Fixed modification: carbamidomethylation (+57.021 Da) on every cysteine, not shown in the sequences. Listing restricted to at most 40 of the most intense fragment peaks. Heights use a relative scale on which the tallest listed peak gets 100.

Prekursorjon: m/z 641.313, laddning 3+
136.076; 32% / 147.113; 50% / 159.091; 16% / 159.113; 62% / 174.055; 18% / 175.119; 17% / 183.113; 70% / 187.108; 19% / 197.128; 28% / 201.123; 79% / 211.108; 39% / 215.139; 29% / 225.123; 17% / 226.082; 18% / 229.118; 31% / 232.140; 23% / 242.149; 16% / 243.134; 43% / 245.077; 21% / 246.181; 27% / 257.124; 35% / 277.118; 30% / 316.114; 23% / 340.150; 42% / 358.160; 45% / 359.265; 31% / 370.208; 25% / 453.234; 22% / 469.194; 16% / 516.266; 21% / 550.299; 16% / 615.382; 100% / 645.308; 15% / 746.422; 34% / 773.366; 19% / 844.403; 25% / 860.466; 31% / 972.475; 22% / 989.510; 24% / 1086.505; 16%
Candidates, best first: {"DIELEDAFENMGAQIVK": "99%"}
Mods: none
Elemental formula: C83H132N20O30S
Intensity explained: 65%
Bonds covered: 9 of 16
Source protein: Chaperonin GroEL (groL, A0A173X2A9)
Annotation:
y1: 147.113
y2: 246.181
y3: 359.265
y6: 615.382
y7: 746.422
y8: 860.466
y9: 989.510
b2: 229.118
b3: 358.160
y9-NH3: 972.475
b2-H2O: 211.108
b3-H2O: 340.150
b4-H2O: 453.234
a2: 201.123
int IE-CO: 215.139
int IE-H2O: 225.123
int QI: 242.149
int IE: 243.134
int ED: 245.077
int GAQ: 257.124
int FE: 277.118
int EDA: 316.114
int GAQI: 370.208

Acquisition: Proteolysis: trypsin. MS2 spectra: HCD, acquired on Q Exactive.